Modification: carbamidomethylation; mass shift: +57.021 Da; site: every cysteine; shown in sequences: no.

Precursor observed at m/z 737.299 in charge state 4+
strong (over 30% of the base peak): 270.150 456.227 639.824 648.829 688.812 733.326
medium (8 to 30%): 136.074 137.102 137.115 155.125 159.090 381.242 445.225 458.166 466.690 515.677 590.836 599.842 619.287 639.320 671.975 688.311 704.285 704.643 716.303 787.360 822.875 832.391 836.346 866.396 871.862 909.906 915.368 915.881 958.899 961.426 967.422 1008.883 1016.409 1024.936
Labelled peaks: 733.326 y5 | 456.227 y3 | 270.150 y2 | 515.677 b9++ | 136.074 imm(Y) | 619.287 y4 | 159.090 imm(W) | 137.115 y1-H2O | 458.166 b8++ | 155.125 y1 | 866.396 y14-H3PO4++ | 832.391 y6 | 909.906 y15-H3PO4++ | 466.690 b9-H3PO4++ | 822.875 y13-H3PO4++ | 961.426 y7 | 445.225 b4 | 958.899 y15++ | 836.346 y12++ | 871.862 y13++ | 787.360 y12-H3PO4++ | 1008.883 b18-H3PO4++ | 1016.409 y16++ | 1024.936 y17-H3PO4++ | 967.422 y16-H3PO4++
Rank 1: IGHHS[+79.9663]TSDDSSAYR[+10.0083]S[+79.9663]VDEVNYWDK[+8.0142] (tentative, 50%); or IGHHSTS[+79.9663]DDSSAYR[+10.0083]S[+79.9663]VDEVNYWDK[+8.0142] (doubtful, 35%); or IGHHST[+79.9663]SDDSSAYR[+10.0083]S[+79.9663]VDEVNYWDK[+8.0142] (doubtful, 10%)
Protein match: 2-oxoisovalerate dehydrogenase subunit alpha, mitochondrial (BCKDHA, P12694); Residues: 333-356; Observed mass: 2945.167 Da

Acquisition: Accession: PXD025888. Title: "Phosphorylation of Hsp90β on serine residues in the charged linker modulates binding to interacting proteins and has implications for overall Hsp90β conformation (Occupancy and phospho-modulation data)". Origin (species): Homo sapiens. Acquisition was done on Orbitrap Fusion.